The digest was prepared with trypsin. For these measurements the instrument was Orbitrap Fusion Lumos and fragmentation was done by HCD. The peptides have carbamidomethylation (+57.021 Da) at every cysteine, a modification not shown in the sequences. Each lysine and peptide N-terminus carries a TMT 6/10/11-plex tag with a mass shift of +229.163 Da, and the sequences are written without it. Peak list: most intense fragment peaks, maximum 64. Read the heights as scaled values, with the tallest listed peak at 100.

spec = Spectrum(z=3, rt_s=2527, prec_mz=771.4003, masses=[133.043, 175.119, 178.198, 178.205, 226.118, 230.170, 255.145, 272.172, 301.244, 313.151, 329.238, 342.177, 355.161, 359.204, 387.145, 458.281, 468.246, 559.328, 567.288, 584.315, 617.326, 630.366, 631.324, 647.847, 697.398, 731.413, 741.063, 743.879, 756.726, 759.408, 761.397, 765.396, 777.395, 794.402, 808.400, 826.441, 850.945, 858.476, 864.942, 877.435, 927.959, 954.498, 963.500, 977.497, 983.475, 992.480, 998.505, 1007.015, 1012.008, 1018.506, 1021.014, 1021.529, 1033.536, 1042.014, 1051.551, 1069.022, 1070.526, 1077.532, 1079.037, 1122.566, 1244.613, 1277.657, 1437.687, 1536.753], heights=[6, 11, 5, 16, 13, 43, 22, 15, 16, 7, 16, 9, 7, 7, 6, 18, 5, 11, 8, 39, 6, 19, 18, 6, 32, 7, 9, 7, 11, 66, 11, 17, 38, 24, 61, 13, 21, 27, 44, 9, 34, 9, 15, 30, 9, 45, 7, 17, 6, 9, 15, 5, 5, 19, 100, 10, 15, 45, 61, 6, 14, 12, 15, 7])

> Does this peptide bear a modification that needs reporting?
No.

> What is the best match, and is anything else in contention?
{"VETAEVCSRPQELPQSPR": "99%"}

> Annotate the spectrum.
* 1051.551 = y9
* 759.408 = b5
* 808.400 = b12++
* 992.480 = y17++
* 864.942 = b13++
* 230.170 = whole tag
* 584.315 = y5
* 777.395 = y13++
* 927.959 = y16++
* 697.398 = y6
* 977.497 = b15++
* 858.476 = b6
* 255.145 = y2-NH3
* 630.366 = b4
* 631.324 = b9++
* 458.281 = b2
* 765.396 = parent-H2O+++
* 329.238 = b1
* 301.244 = a1
* 272.172 = y2
* 1021.014 = b16++
* 1437.687 = y12-NH3
* 1244.613 = b9-NH3
* 226.118 = internal PQ
* 826.441 = y7
* 1277.657 = y11-NH3
* 559.328 = b3
* 175.119 = y1
* 877.435 = y15++
* 983.475 = y17-H2O++
* 954.498 = y8
* 342.177 = y3-NH3
* 1018.506 = b7
* 567.288 = y5-NH3
* 731.413 = a5
* 313.151 = internal PQS
* 359.204 = y3
* 355.161 = internal PQE
* 1536.753 = y13-NH3
* 743.879 = b11++
* 647.847 = y11++
* 1012.008 = b16-H2O++
* 133.043 = immonium C(cam)
* 468.246 = internal PQEL
* 1033.536 = y9-H2O

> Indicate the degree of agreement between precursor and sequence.
The calculated m/z is 771.4004, so the error is -0.1 ppm.

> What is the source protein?
Ubiquitin carboxyl-terminal hydrolase MINDY-1 (Mindy1, Q76LS9), residues 88 to 105.

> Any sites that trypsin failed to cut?
Missed sites: 0.